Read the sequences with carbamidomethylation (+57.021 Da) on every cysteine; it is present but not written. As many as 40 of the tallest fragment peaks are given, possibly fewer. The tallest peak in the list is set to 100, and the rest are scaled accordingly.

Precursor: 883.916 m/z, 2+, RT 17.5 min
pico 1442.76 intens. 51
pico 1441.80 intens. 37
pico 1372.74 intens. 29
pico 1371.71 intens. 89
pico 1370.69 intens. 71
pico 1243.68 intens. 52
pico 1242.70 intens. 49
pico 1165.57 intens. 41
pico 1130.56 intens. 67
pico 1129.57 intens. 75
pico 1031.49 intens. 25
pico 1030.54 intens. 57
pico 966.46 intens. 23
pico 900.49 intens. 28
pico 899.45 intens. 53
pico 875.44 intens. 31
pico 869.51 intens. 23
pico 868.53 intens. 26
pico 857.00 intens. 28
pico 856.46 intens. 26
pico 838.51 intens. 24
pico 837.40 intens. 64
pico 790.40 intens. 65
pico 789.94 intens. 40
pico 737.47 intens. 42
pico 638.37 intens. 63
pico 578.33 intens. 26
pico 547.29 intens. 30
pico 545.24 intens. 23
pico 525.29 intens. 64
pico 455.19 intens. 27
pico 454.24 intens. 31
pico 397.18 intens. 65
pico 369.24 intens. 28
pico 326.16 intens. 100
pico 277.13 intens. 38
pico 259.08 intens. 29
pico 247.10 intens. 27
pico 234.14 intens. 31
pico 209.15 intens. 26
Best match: MGHAGAIVMGTYGSAESK
Probability correct: 0.99
Could also be: none
PTMs: none; Explained intensity: 57%; Bonds covered: 10 of 17; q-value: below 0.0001; Protein's organism: Nitrosopumilus maritimus; Residues the ladder does not order: M1-G2, G10-Y12, G13-E16, S17-K18
Annotated peaks:
ion	m/z
b3	326.16
y11	1129.57
y14	1370.69
y11 13C	1130.56
b4	397.18
b6	525.29
b7	638.37
y10	1030.54
y9	899.45
y12	1242.70
b8	737.47
y16 2+	789.94
y15	1441.80
b5	454.24
y2	234.14
a4	369.24
y9 13C	900.49
b9	868.53
y6	578.33
y10 13C	1031.49

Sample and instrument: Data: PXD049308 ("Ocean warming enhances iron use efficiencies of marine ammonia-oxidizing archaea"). organism=Nitrosopumilus maritimus SCM1. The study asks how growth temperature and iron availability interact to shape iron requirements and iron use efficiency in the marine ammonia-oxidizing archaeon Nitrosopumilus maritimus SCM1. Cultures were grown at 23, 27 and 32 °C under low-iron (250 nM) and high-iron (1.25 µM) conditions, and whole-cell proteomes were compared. Sample details: strain: SCM1; material: whole cells; medium: trace metal clean medium with 1 mM ammonia. Digestion protease: trypsin. Acquired on Orbitrap Fusion. Fragment masses are of low resolution, good to about 0.5 m/z.